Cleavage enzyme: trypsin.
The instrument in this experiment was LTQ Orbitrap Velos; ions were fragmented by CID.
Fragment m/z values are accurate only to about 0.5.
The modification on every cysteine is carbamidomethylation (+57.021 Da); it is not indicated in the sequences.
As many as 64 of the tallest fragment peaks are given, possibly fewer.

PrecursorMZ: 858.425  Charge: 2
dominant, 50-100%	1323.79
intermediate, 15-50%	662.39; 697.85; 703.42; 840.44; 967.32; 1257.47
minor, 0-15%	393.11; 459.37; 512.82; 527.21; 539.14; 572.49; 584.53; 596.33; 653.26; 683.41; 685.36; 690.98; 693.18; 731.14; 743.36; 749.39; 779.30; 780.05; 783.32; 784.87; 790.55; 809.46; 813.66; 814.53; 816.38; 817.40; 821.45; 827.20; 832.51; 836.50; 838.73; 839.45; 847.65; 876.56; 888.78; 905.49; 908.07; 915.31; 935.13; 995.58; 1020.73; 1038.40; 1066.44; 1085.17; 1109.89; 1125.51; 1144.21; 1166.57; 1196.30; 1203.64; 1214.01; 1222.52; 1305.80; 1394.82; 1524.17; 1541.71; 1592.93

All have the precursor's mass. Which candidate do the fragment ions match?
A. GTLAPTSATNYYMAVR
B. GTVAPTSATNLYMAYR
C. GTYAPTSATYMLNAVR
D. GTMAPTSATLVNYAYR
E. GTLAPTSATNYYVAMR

C, peptide GTYAPTSATYMLNAVR. The counts of b and y ions that match are 2 for A, 6 for B, 16 for C, 4 for D and 2 for E.

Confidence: high
Peak assignments: 459.37 is y4, 572.49 is y5, 703.42 is y6, 967.32 is y8, 1038.40 is y9, 1125.51 is y10, 1323.79 is y12, 662.39 is y12++, 1394.82 is y13, 697.85 is y13++, 779.30 is y14++, 393.11 is b4, 749.39 is b8, 1257.47 is b12, 1541.71 is b15, 685.36 is y6-H2O, 653.26 is y12-H2O++, 832.51 is b9-H2O, 995.58 is b10-H2O